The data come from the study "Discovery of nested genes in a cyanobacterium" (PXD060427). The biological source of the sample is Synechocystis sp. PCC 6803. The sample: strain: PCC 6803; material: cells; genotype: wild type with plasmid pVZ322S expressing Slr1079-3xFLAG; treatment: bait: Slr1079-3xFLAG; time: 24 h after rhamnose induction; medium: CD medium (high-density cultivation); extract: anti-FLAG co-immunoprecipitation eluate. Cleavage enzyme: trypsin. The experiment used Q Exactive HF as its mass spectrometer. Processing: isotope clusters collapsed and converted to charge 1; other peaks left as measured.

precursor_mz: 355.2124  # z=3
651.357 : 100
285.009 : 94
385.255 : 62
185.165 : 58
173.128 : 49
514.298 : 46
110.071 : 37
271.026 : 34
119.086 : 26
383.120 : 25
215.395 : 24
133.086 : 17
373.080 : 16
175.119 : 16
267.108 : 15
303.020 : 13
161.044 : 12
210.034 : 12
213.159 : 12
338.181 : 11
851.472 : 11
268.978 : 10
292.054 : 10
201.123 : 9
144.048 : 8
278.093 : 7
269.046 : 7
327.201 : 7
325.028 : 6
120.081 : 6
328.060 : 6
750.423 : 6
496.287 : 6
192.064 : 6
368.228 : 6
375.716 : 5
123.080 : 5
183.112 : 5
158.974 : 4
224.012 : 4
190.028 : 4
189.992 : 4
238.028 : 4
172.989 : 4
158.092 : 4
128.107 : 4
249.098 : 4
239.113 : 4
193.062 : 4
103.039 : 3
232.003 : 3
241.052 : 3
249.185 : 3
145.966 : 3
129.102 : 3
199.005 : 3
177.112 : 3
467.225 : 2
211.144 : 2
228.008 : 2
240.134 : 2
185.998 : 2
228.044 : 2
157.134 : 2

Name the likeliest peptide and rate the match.
* LVTVHEPIR [firm]

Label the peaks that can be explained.
y5 651.357, y3 385.255, a2 185.165, internal VT-CO 173.128, y4 514.298, imm. H 110.071, y1 175.119, internal HE 267.108, b2 213.159, internal TVH 338.181, y7 851.472, internal VT 201.123, y6 750.423, y4-H2O 496.287, y3-NH3 368.228, y6(2+) 375.716, internal VT-H2O 183.112, y1-NH3 158.092, internal HE-H2O 249.098, internal HE-CO 239.113, internal TVHE 467.225, internal PI 211.144